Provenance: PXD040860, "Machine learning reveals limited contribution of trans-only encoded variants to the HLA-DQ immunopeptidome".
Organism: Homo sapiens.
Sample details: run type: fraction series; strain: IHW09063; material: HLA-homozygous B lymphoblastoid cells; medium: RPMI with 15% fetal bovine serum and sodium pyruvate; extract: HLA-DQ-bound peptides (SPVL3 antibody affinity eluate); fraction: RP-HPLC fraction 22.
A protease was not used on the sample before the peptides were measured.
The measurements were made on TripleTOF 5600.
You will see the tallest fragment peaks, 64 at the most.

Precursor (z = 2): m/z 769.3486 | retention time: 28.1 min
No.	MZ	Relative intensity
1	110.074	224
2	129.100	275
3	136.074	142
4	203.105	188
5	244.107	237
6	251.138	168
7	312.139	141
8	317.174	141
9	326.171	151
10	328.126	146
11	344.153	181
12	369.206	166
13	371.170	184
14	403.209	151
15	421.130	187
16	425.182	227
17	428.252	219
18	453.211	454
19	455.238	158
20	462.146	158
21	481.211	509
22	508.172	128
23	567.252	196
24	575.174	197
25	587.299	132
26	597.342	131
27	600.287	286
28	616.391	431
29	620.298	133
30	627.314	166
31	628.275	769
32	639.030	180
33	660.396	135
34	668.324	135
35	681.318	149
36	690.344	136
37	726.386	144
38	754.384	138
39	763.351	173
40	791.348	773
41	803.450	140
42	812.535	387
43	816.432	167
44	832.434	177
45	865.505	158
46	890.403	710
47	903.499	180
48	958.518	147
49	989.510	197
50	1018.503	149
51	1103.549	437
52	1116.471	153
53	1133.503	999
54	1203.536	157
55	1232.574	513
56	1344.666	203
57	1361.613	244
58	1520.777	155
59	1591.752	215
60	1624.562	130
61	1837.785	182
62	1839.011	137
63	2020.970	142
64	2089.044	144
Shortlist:
1) DDLHFYVQDVETG | 0.99
Formula: C68H96N16O25
Precursor error: +6.1 ppm
Backbone bonds with an ion: 9 of 12
Protein match: Staphylococcal nuclease domain-containing protein 1 (SND1, Q7KZF4)
Matched peaks: 110.07 immonium H | 136.07 immonium Y | 344.15 b(3) | 453.21 a(4) | 481.21 b(4) | 567.25 b(9)^2 | 600.29 a(5) | 628.28 b(5) | 681.32 b(11)^2 | 763.35 a(6) | 791.35 b(6) | 890.40 b(7) | 1018.50 b(8) | 1116.47 b(9)-17 | 1133.50 b(9) | 1232.57 b(10) | 1361.61 b(11)